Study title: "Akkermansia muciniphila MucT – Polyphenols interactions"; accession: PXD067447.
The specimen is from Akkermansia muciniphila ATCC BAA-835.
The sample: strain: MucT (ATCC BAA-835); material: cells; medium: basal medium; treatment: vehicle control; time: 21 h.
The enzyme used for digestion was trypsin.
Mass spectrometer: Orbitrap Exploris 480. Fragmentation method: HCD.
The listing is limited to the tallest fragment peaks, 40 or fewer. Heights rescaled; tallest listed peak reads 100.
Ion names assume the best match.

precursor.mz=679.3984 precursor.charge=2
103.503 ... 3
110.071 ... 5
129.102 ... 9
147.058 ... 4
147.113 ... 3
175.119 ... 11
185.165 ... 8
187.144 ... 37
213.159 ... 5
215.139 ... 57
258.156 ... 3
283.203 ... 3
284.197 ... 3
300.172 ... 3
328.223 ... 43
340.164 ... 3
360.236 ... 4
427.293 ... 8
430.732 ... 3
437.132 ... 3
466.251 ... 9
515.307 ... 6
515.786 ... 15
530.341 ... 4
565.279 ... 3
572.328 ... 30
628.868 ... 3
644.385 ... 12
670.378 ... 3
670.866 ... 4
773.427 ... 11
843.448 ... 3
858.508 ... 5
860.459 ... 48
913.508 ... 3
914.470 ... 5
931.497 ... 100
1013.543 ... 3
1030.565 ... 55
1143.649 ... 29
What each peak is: {"y1 +R": 175.119, "y3 +GK": 360.236, "y5 +GL": 530.341, "y6 +N": 644.385, "y7 +E": 773.427, "y8 +S": 860.459, "y8^2+": 430.732, "y9 +A": 931.497, "y9^2+": 466.251, "y10 +V": 1030.565, "y10^2+": 515.786, "y11 +L": 1143.649, "y11^2+": 572.328, "y12^2+ +L": 628.868, "b2 +TL": 215.139, "b3 +L": 328.223, "b4 +V": 427.293, "y9-NH3": 914.470, "y10-NH3": 1013.543, "a2": 187.144, "LV-CO internal": 185.165, "LV internal": 213.159, "LVA internal": 284.197}
Sequence: TLLVASENGLGKR, 99%
Formula: C58H104N18O19; Calculated monoisotopic mass: 1356.7725 Da; Error: +7.2 ppm; Cleavages seen: 10 of 12; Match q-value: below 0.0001; Protein's organism: Akkermansia muciniphila; Stretches of unproven order: G9-L10, G11-K12